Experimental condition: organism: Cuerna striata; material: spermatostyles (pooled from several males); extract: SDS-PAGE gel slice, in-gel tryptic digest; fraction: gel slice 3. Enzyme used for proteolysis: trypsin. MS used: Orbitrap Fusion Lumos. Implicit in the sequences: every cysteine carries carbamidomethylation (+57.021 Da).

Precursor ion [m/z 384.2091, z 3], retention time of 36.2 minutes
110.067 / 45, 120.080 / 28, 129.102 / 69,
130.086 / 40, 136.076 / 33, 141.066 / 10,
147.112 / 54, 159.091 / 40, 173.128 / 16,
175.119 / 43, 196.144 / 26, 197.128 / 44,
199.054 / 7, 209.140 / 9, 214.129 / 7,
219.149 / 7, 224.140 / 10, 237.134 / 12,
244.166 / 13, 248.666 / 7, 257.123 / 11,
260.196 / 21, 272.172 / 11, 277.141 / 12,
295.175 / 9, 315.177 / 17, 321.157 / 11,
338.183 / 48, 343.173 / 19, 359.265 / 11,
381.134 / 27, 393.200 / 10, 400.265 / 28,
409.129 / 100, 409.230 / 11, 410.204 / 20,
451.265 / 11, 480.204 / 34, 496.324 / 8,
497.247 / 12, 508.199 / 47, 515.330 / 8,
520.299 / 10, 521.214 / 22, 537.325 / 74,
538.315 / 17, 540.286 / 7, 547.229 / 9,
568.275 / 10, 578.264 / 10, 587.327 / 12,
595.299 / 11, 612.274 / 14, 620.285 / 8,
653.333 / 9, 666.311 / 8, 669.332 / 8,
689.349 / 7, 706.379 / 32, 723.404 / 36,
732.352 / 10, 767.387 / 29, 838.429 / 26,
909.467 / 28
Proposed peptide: QLADWHRPK
Estimated probability: 0.99
Next best: nothing close
Formula: C52H79N17O13
Precursor mass error: +1.0 ppm
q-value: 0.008
Protein: Hcy-binding domain-containing protein (g.17143, A0A1B6GB51)
Location: 138-146
Measured neutral mass: 1149.605 Da
Order not shown by the fragments: Q1-L2
What each peak is: {"129.102": "y1-H2O", "130.086": "y1-NH3", "147.112": "y1", "159.091": "imm. W", "224.140": "b2-H2O", "244.166": "y2", "295.175": "b3-H2O", "400.265": "y3", "410.204": "b4-H2O", "520.299": "y4-NH3", "537.325": "y4", "706.379": "y5-NH3", "723.404": "y5", "838.429": "y6", "909.467": "y7"}